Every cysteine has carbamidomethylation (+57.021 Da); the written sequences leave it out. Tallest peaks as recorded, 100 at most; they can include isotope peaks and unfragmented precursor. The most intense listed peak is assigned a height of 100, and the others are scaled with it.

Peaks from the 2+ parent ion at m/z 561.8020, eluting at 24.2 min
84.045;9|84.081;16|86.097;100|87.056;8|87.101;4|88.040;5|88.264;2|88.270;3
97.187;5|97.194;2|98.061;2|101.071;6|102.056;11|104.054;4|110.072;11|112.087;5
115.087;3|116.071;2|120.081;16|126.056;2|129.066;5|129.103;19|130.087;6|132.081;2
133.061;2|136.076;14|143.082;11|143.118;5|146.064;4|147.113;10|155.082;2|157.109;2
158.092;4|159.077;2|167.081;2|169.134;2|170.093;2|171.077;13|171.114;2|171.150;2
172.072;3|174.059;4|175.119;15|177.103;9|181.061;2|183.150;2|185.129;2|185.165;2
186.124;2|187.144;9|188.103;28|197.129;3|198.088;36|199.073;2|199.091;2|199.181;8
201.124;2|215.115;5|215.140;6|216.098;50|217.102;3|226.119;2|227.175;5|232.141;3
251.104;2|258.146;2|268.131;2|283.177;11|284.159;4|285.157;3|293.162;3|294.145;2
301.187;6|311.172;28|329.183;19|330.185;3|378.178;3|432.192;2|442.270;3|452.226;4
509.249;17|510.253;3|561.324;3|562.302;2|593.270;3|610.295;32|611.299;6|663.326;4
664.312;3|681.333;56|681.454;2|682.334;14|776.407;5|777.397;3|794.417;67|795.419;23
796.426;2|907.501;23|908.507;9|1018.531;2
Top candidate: NTILATGGYGR
Certainty: very high, 99%
Mods: none | Elemental formula: C48H79N15O16 | Error: +5.8 ppm | Matched intensity: 72% | Observed mass: 1121.589 Da
Fragment assignments:
imm. L/I 86.10
a1 87.06
imm. L/I iso1 87.10
imm. R-NH3 112.09
imm. Y 136.08
y1-H2O 157.11
y1-NH3 158.09
int(TG) 159.08
y1 175.12
int(LA) 185.13
int(TI-CO) 187.14
a2 188.10
int(TI-H2O) 197.13
b2-H2O 198.09
b2-NH3 199.07
b2-H2O iso1 199.09
int(IL-CO) 199.18
y2-NH3 215.12
int(TI) 215.14
b2 216.10
b2 iso1 217.10
int(IL) 227.18
y2 232.14
a3 301.19
b3-H2O 311.17
b3 329.18
b3 iso1 330.19
y3-NH3 378.18
b4 442.27
y4 452.23
y5 509.25
y5 iso1 510.25
y6-NH3 593.27
y6 610.30
y6 iso1 611.30
y7-H2O 663.33
y7-NH3 664.31
y7 681.33
y7 iso1 682.33
y8-H2O 776.41
y8-NH3 777.40
y8 794.42
y8 iso1 795.42
y8 iso2 796.43
y9 907.50
y9 iso1 908.51

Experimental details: Protein cleavage by trypsin. Spectra from Q Exactive HF.